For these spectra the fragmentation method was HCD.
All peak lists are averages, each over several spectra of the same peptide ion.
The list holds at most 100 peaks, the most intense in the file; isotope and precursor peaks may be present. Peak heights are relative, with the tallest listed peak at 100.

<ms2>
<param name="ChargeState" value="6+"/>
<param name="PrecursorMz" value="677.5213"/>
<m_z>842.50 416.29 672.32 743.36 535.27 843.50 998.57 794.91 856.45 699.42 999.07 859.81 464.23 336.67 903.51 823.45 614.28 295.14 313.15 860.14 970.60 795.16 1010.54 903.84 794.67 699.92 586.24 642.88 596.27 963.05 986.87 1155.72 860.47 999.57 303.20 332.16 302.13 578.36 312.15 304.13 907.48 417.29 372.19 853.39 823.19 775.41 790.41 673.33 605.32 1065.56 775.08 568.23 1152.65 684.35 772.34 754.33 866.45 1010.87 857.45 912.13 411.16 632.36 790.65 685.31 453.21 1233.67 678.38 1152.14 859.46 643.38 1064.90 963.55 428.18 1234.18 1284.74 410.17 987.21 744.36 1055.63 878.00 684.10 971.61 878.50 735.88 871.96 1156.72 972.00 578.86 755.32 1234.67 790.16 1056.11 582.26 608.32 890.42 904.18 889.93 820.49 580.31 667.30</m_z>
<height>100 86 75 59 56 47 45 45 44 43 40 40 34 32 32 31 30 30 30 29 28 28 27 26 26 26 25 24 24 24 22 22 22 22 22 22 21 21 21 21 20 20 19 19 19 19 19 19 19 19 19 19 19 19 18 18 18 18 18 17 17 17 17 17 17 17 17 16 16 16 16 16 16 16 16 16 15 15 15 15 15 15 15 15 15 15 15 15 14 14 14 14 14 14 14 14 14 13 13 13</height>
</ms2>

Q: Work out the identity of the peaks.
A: [(303.20, "y3 +GVK"), (416.29, "y4 +L"), (632.36, "y6 +TD"), (842.50, "y8 +PI"), (970.60, "y9 +K"), (1155.72, "y11 +GK"), (578.36, "y11^2"), (1284.74, "y12 +E"), (642.88, "y12^2"), (699.42, "y13^2 +L"), (820.49, "y15^2 +EI"), (878.00, "y16^2 +D"), (963.05, "y18^2 +GI"), (998.57, "y19^2 +A"), (1152.14, "y22^2 +GHI"), (1233.67, "y23^2 +Y"), (302.13, "b3 +SVD"), (614.28, "b6 +PNT"), (685.31, "b7 +A"), (772.34, "b8 +S"), (596.27, "b6-18"), (667.30, "b7-18"), (754.33, "b8-18"), (755.32, "b8-17"), (744.36, "a8"), (295.14, "PNT-18 internal"), (312.15, "VDP internal"), (313.15, "PNT internal"), (332.16, "PYA internal"), (428.18, "DPNT internal"), (582.26, "PYASY internal"), (417.29, "y4 13C"), (578.86, "y11^2 13C"), (643.38, "y12^2 13C"), (699.92, "y13^2 13C"), (843.50, "y8 13C"), (878.50, "y16^2 13C"), (963.55, "y18^2 13C"), (971.61, "y9 13C"), (999.07, "y19^2 13C"), (999.57, "y19^2 13C2"), (1152.65, "y22^2 13C"), (1156.72, "y11 13C"), (1234.18, "y23^2 13C"), (1234.67, "y23^2 13C2")]

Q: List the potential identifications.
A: SVDPNTASPYASYLQYGHIAGIDEILEGKKPITDLGVK
Estimated probability: 99%
Other contenders: none

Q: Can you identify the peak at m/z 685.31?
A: The annotation at m/z 685.31 is b7, which stands for the first 7 residues (SVDPNTA), charge 1+.